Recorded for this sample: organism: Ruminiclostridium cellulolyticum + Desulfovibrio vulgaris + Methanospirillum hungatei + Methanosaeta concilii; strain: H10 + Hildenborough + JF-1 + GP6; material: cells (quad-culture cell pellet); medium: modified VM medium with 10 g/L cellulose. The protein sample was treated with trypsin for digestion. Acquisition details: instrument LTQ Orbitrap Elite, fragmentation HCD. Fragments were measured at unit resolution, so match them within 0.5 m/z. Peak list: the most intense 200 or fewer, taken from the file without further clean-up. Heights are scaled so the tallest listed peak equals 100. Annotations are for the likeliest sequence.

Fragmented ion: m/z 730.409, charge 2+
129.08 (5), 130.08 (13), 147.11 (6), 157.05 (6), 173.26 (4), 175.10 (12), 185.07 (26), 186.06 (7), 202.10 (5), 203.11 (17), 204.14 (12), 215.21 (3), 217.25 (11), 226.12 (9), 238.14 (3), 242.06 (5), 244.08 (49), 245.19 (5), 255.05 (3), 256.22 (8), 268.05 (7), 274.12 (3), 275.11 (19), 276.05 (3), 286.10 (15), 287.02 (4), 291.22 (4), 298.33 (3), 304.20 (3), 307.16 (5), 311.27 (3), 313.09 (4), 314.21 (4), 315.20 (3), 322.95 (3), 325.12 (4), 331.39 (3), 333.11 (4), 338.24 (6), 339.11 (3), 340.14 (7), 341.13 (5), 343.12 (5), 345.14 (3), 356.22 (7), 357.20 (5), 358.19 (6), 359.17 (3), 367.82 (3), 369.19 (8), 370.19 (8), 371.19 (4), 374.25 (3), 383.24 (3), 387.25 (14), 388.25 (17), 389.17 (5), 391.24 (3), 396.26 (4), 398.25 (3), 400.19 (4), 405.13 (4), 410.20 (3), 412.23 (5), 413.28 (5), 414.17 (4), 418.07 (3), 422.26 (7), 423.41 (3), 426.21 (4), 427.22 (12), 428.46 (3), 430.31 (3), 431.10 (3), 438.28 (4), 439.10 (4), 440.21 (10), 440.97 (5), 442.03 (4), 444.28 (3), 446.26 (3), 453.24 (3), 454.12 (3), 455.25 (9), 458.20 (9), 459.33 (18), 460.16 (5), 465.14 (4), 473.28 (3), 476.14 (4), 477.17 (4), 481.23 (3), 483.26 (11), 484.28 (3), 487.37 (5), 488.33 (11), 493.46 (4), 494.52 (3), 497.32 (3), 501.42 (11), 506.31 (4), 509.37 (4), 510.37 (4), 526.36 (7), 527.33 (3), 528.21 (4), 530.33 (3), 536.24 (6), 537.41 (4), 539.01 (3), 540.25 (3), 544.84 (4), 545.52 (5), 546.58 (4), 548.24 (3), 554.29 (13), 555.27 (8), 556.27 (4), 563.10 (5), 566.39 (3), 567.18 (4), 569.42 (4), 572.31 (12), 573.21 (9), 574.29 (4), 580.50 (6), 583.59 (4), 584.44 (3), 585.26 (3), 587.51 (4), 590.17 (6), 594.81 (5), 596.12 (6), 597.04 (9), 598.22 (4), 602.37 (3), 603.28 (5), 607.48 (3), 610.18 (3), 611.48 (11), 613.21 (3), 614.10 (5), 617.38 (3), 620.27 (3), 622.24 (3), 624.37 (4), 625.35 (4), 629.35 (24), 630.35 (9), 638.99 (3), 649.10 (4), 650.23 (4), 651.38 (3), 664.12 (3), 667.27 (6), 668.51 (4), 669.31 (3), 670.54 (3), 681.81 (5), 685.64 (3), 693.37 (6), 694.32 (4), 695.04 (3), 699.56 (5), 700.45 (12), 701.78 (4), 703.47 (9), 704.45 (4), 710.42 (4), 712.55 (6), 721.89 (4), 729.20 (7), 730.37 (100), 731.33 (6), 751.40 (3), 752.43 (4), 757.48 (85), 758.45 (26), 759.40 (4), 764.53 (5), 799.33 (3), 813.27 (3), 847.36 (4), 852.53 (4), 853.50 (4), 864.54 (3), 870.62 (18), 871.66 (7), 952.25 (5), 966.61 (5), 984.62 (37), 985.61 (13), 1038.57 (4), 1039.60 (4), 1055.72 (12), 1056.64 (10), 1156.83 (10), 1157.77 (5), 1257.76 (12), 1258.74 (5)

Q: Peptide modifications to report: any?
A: Modifications to report: none.

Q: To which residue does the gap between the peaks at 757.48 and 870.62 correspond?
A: The gap amounts to 113.14; the matching residue is leucine or isoleucine (L/I) at residue mass 113.08.

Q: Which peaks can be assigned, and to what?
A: 147.11 y1+ +K, 204.14 y2+ +G, 275.11 y3+ +A, 388.25 y4+ +L, 459.33 y5+ +A, 700.45 y8+ +AGL, 757.48 y9+ +G, 870.62 y10+ +I, 984.62 y11+ +N, 1055.72 y12+ +A, 1156.83 y13+ +T, 1257.76 y14+ +T, 203.11 b2+ +TT, 304.20 b3+ +T, 405.13 b4+ +T, 703.47 b7+ +ANI, 130.08 y1-NH3+, 554.29 y6-H2O+, 611.48 y7-H2O+, 185.07 b2-H2O+, 286.10 b3-H2O+, 387.25 b4-H2O+, 458.20 b5-H2O+, 175.10 a2+, 572.31 b6-H2O+ or y6+, 629.35 y7+ or y14++, 389.17 y4+ isotope, 460.16 y5+ isotope, 704.45 b7+ isotope, 758.45 y9+ isotope, 871.66 y10+ isotope, 985.61 y11+ isotope, 1157.77 y13+ isotope, 1258.74 y14+ isotope

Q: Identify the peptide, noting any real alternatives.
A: TTTTANIGAGLALAGK
Assignment confidence: almost certain

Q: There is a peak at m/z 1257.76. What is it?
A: Identity of m/z 1257.76: y14+ - the last 14 residues (TTANIGAGLALAGK), charge 1+.

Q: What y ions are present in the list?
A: y1, y2, y3, y4, y5, y8, y9, y10, y11, y12, y13 and y14.